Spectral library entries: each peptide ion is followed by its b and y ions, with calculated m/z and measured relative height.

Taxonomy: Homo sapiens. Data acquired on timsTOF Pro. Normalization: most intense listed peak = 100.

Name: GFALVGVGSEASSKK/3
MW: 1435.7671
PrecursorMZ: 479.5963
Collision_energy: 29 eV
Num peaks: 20
275.2078 4 y2
276.1343 48 b3
325.1794 26 y6^2+
362.2398 33 y3
368.6954 33 y7^2+
397.2061 51 y8^2+
446.7404 35 y9^2+
449.2718 58 y4
475.2511 37 y10^2+
488.2867 22 b5
520.3090 33 y5
524.7853 26 y11^2+
545.3082 38 b6
616.8459 37 y13^2+
649.3515 31 y6
736.3835 50 y7
793.4050 100 y8
892.4734 35 y9
949.4949 45 y10
1048.5634 43 y11

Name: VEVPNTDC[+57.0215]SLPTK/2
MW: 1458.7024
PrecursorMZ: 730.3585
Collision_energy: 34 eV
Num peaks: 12
229.1183 93 b2
248.1605 100 y2
328.1867 41 b3
345.2133 76 y3
545.3293 48 y5
640.3301 37 b6
705.3600 25 y6
820.3869 76 y7
921.4346 36 y8
1035.4775 26 y9
1115.5038 61 b10
1132.5303 96 y10

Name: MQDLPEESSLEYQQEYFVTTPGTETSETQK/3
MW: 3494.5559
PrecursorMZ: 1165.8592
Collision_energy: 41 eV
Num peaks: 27
260.1064 42 b2
375.1333 57 b3
488.2173 85 b4
505.2617 56 y4
539.2566 20 y10^2+
585.2701 40 b5
589.7804 51 y11^2+
592.2937 67 y5
640.3043 34 y12^2+
689.8384 50 y13^2+
693.3414 37 y6
714.3127 38 b6
822.3840 65 y7
843.3553 42 b7
844.9043 40 y15^2+
909.4256 45 y16^2+
930.3873 61 b8
980.4531 25 y9
1017.4194 47 b9
1077.5059 100 y10
1119.0159 54 y19^2+
1130.5034 44 b10
1178.5536 52 y11
1183.5371 51 y20^2+
1279.6012 58 y12
1378.6697 55 y13
1422.6094 8 b12

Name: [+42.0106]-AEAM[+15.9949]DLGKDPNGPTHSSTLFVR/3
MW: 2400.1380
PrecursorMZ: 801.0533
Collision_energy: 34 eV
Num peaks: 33
243.0975 44 b2
314.1347 88 b3
405.2294 51 y7^2+
421.2558 100 y3
461.1701 58 b4
473.7589 51 y8^2+
534.3398 28 y4
572.8091 86 y10^2+
576.1970 25 b5
601.3198 49 y11^2+
635.3875 40 y5
658.3413 48 y12^2+
689.2811 49 b6
706.8677 55 y13^2+
722.4196 37 y6
746.3026 26 b7
764.3812 43 y14^2+
796.8541 57 b15^2+
809.4516 46 y7
828.4286 30 y15^2+
840.3701 27 b16^2+
856.9394 36 y16^2+
913.4814 46 y17^2+
946.5105 48 y8
970.9949 44 y18^2+
989.4244 70 b9
990.9520 11 b19^2+
1044.5126 70 y19^2+
1064.4862 22 b20^2+
1114.0204 55 b21^2+
1144.6110 31 y10
1200.5201 19 b11
1257.5416 46 b12

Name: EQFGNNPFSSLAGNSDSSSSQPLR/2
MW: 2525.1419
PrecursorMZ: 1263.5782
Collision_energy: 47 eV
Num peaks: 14
385.2558 100 y3
576.2413 92 b5
600.3464 96 y5
687.3784 83 y6
690.2842 42 b6
774.4105 84 y7
861.4424 52 y8
934.4053 60 b8
1063.5015 74 y10
1177.5443 76 y11
1221.5535 21 b11
1234.5658 52 y12
1305.6029 56 y13
1505.7190 54 y15

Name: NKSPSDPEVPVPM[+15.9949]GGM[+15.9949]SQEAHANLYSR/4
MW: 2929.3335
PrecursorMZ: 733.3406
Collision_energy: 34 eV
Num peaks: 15
262.1510 51 y2
428.1958 100 b8^2+
477.7300 68 b9^2+
538.2984 99 y4
629.2889 91 b6
652.3413 52 y5
723.3784 56 y6
768.8466 84 y14^2+
855.3843 74 b8
890.8907 57 y16^2+
940.4249 51 y17^2+
954.4527 80 b9
988.9513 80 y18^2+
1060.5171 57 y9
1150.5739 93 b11

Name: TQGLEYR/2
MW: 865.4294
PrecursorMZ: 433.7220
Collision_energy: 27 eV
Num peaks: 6
338.1823 53 y2
467.2249 55 y3
529.2617 29 b5
580.3090 30 y4
637.3304 100 y5
765.3890 37 y6

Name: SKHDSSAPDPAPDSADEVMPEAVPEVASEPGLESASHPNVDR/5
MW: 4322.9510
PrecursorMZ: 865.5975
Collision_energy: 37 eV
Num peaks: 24
547.2491 100 b11^2+
555.2521 84 b5
600.3100 82 y5
641.3127 79 y12^2+
642.2842 59 b6
689.8391 73 y13^2+
713.3213 42 b7
737.3689 32 y6
754.3604 71 y14^2+
797.8764 82 y15^2+
824.4009 49 y7
833.3950 82 y16^2+
854.3583 55 b17^2+
882.9292 86 y17^2+
895.4380 34 y8
903.8925 96 b18^2+
925.4010 30 b9
947.4505 79 y18^2+
969.4127 59 b19^2+
995.9769 77 y19^2+
1082.4604 30 b21^2+
1093.4908 37 b11
1117.9790 55 b22^2+
1167.5132 55 b23^2+

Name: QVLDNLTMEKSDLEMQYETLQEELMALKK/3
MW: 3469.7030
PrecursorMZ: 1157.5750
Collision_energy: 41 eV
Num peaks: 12
341.2183 100 b3
456.2453 58 b4
459.3289 46 y4
570.2882 32 b5
590.3694 30 y5
683.3723 75 b6
703.4535 43 y6
798.4211 64 y13^2+
832.4961 32 y7
1089.5973 35 y9
1202.6813 25 y10
1255.5931 54 b21^2+

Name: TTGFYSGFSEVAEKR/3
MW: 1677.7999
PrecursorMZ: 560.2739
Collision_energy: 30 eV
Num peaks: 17
303.2139 73 y2
409.7220 8 y7^2+
432.2565 73 y3
483.2562 53 y8^2+
503.2936 48 y4
511.7669 44 y9^2+
555.2829 52 y10^2+
570.2559 56 b5
602.3621 78 y5
636.8146 60 y11^2+
731.4046 100 y6
738.8595 65 y13^2+
818.4366 87 y7
965.5051 41 y8
1022.5266 93 y9
1109.5586 45 y10
1272.6219 37 y11

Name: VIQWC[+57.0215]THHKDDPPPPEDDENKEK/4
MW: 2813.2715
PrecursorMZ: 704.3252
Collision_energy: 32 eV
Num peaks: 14
341.2183 59 b3
381.6851 97 y6^2+
518.2933 81 y4
552.2462 59 y9^2+
649.2990 85 y11^2+
697.8253 80 y12^2+
710.8250 50 b11^2+
759.3513 58 b12^2+
877.3898 60 y7
969.4518 84 b16^2+
1006.4324 100 y8
1103.4851 28 y9
1297.5907 41 y11
1394.6434 40 y12